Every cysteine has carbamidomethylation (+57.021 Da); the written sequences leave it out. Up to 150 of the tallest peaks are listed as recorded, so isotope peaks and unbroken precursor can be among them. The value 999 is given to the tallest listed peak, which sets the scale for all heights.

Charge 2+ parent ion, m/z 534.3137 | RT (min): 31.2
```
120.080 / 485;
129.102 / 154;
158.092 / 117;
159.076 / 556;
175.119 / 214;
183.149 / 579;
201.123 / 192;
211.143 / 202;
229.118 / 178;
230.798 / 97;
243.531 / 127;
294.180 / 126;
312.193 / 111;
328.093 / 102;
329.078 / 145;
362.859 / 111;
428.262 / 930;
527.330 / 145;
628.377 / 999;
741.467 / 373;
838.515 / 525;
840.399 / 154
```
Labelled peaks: y1-NH3 158.09; b2 159.08; y1 175.12; internal-PI-CO 183.15; internal-TV 201.12; internal-PI 211.14; internal-PIT-H2O 294.18; internal-PIT 312.19; y4 428.26; y5 527.33; y6 628.38; y7 741.47; y8 838.52
Peptide: TGAPITVPVGR
Confidence in the match: 0.99
PTMs: none; Molecular formula: C47H82N14O14; Calculated mass: 1066.6135 Da; Bond coverage: 7 of 10; Cleavage: one end was not made by the enzyme; Order not shown by the fragments: T1-G2, P8-G10

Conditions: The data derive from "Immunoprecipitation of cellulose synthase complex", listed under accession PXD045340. In terms of species, the sample is from Arabidopsis thaliana. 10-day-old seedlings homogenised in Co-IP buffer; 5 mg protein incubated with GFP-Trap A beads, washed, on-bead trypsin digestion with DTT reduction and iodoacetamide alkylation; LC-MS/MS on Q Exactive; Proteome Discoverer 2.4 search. Sample details: material: seedlings; genotype: expressing LTi6b-GFP; treatment: control bait LTi6b-GFP; time: 10 days old; extract: GFP-Trap immunoprecipitation, on-bead trypsin digest. The digesting enzyme was trypsin. Data were collected with HCD fragmentation on Q Exactive.